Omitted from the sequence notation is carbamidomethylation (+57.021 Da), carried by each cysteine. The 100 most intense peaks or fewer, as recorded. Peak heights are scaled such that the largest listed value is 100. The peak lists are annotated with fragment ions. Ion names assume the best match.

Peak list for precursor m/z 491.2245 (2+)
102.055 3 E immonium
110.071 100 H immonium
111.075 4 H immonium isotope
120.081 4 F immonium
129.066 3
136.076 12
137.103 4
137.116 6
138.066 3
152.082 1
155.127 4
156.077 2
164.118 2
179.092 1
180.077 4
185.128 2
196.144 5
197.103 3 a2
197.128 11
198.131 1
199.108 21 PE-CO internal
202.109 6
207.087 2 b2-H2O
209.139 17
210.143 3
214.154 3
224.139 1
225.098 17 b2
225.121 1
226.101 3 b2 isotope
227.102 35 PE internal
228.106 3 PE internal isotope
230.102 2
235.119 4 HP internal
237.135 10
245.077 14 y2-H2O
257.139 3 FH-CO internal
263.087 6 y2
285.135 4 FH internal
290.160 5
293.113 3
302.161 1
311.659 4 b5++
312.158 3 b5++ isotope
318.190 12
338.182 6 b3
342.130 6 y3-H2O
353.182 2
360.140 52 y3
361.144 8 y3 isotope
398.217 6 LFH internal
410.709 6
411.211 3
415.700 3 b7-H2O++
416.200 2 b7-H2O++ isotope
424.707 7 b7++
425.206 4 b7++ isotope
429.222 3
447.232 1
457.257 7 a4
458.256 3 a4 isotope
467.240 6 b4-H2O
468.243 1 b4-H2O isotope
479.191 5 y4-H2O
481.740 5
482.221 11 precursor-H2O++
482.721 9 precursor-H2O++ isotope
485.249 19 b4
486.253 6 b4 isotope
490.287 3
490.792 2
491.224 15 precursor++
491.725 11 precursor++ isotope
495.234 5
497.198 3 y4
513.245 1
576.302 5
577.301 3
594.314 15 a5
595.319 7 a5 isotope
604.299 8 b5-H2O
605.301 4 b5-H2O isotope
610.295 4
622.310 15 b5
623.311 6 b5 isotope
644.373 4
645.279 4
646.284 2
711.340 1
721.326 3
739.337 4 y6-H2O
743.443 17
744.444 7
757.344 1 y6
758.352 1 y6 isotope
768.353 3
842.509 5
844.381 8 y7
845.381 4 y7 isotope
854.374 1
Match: HSLFHPED
Reliability: almost certain, 99%
Alternatives: none
Mass error: -0.8 ppm | Cleavages seen: 7 of 7 | Protein: Prostate-specific antigen (KLK3, P07288) | Location: 78-85 | Organism: Homo sapiens | Neutral mass: 980.434 Da | Residues the ladder does not order: none

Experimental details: Organism(s): Homo sapiens. Sample details: material: prostate tissue, formalin-fixed paraffin-embedded; method: Super-SILAC spike-in standard, SAX fractionation, Q Exactive; extract: whole cell protein extract, FASP digest. Fragmentation used: HCD.